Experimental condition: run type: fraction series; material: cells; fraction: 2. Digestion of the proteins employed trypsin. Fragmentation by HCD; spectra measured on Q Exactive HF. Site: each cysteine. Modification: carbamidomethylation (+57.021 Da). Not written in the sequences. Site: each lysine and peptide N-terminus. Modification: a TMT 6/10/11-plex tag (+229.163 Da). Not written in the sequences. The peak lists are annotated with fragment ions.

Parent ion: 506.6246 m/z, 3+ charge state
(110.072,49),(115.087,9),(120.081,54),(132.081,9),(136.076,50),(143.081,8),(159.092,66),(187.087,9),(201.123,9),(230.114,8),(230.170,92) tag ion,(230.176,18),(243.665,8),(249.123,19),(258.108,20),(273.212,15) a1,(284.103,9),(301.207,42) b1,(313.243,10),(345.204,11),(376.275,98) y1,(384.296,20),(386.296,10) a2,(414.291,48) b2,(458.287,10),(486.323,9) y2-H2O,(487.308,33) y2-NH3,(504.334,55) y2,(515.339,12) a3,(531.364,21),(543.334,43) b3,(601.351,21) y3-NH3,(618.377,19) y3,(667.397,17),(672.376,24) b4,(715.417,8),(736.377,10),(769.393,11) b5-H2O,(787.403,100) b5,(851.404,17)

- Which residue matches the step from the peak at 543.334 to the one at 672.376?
  The gap amounts to 129.042; the matching residue is glutamate (E) at residue mass 129.043.

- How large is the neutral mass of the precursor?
  By the relation M = (m/z − 1.00728) × 3, M is 1516.852 Da.

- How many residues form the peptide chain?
  9 residues.

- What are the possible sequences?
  {"ALEEDLNQK": 0.99}

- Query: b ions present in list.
  b1, b2, b3, b4 and b5.

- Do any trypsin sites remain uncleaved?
  No.